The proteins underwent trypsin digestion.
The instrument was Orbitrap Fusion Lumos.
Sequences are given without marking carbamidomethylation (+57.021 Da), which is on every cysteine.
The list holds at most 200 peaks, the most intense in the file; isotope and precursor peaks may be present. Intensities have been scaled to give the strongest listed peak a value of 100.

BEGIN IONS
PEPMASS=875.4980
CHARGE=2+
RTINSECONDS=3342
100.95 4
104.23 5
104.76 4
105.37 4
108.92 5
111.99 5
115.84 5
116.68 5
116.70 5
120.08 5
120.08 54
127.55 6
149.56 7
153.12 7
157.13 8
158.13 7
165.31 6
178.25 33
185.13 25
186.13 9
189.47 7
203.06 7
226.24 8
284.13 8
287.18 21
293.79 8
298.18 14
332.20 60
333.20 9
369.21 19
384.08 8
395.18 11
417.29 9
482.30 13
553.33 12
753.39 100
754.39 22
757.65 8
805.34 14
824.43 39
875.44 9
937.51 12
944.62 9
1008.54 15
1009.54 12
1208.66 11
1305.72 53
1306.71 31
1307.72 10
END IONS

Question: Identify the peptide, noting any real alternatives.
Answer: LAFLPSLALAPQGTITH (99%)

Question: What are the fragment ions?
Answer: 753.39 is y7 | 332.20 is b3 | 120.08 is Imm-F | 1305.72 is y13 | 824.43 is y8 | 1306.71 is y13 13C | 185.13 is b2 | 754.39 is y7 13C | 369.21 is int(PSLA) | 1008.54 is y10 | 298.18 is int(LPS) | 482.30 is int(PSLAL) | 937.51 is y9 | 553.33 is int(PSLALA) | 1009.54 is y10 13C | 1208.66 is y12 | 1307.72 is y13 13C2 | 333.20 is b3 13C | 186.13 is b2 13C | 157.13 is a2

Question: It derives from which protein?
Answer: Efflux transporter outer membrane subunit (D2S45_00540, A0A3R8G7R4), residues 100 to 116; number of other genes with the same peptide: 12.

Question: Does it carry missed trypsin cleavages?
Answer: No site was missed.

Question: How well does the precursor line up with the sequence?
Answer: A theoretical m/z of 875.4985 puts the error at -0.6 ppm.